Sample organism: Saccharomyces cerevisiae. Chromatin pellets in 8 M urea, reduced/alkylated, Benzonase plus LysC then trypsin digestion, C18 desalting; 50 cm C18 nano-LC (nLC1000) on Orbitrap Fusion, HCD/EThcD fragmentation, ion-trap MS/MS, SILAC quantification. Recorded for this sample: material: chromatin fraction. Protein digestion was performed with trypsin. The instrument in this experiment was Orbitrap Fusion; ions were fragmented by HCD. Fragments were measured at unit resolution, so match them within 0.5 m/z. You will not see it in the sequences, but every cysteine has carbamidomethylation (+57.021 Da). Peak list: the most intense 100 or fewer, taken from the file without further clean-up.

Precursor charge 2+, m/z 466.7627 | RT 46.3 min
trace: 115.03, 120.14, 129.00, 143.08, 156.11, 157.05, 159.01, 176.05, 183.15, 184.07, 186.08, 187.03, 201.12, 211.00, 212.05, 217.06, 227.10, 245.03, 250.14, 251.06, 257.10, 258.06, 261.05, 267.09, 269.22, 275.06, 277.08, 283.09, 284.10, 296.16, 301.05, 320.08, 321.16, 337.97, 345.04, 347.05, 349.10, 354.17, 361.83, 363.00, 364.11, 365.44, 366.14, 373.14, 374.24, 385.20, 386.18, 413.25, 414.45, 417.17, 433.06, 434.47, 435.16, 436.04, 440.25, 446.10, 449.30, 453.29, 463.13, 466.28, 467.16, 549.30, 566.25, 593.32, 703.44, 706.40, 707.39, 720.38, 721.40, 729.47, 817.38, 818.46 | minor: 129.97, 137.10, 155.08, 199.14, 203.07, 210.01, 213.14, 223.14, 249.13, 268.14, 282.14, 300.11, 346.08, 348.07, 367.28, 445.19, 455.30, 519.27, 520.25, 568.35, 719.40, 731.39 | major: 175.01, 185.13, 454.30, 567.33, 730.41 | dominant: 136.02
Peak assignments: 155.08 y1 +K[Label:13C(6)15N(2)], 268.14 y2 +I, 367.28 y3 +V, 454.30 y4 +S, 567.33 y5 +L, 730.41 y6 +Y, 817.38 y7 +S, 203.07 b2 +DS, 366.14 b3 +Y, 566.25 b5 +LS, 549.30 y5-H2O, 185.13 b2-H2O, 348.07 b3-H2O, 175.01 a2, 136.02 imm. Y, 455.30 y4 13C, 568.35 y5 13C, 731.39 y6 13C
Match: DSYLSVIK[Label:13C(6)15N(2)] - very strong, 99%
Modifications: a heavy SILAC label on K8
Elemental formula: C36[13C]6H69N7[15N]2O14
Matched intensity: 50%
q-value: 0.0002
Protein: CTP synthase 1 (URA7, P28274)
Residues: 317-324
Species: Saccharomyces cerevisiae
Observed mass: 931.511 Da
Order taken from the database: none